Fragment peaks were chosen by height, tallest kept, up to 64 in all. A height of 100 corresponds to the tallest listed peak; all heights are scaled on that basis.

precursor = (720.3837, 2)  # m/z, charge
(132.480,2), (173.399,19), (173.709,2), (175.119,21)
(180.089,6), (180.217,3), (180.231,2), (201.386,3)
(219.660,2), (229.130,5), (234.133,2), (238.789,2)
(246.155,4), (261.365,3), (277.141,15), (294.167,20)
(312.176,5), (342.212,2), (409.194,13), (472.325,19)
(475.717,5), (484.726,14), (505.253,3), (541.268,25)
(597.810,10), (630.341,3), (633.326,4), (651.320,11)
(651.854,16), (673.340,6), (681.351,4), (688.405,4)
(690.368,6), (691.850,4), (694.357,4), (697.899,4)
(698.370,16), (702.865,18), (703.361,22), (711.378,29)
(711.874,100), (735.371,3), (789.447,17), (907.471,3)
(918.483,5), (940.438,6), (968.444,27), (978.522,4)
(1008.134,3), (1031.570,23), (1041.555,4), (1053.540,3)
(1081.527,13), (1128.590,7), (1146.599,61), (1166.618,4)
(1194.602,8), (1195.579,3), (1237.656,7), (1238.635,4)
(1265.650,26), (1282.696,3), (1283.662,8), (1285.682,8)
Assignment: HRDLETSELLAR
Confidence in the match: confident
PTMs: none
Calculated mass: 1438.7528 Da
Precursor mass error: +0.0 ppm
Share of listed intensity explained: 74%
Organism: Ferrimicrobium acidiphilum
Precursor neutral mass: 1438.753 Da
Matched peaks: 175.12 [y1]; 229.13 [y2-NH3]; 246.16 [y2]; 277.14 [b2-NH3]; 294.17 [b2]; 342.21 [y3-NH3]; 409.19 [b3]; 472.33 [y4]; 475.72 [b8-H2O++]; 484.73 [b8++]; 505.25 [b4-NH3]; 541.27 [b9++]; 597.81 [b10++]; 633.33 [b11++]; 651.32 [b5]; 651.85 [y11++]; 688.41 [y6]; 711.38 [precursor-H2O++]; 711.87 [precursor-NH3++]; 789.45 [y7]; 918.48 [y8]; 968.44 [b8]; 1031.57 [y9]; 1081.53 [b9]; 1128.59 [y10-H2O]; 1146.60 [y10]; 1166.62 [a10]; 1194.60 [b10]; 1237.66 [a11]; 1265.65 [b11]; 1285.68 [y11-NH3]

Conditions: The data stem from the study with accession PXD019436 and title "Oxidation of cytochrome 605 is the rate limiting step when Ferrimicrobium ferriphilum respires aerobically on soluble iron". Sample from Ferrimicrobium acidiphilum DSM 19497. Experimental condition: run type: fraction series; strain: DSM 19497; material: cells; fraction: basic reverse phase fraction 06. Proteolytic enzyme: trypsin. The instrument in this experiment was Orbitrap Fusion; ions were fragmented by HCD.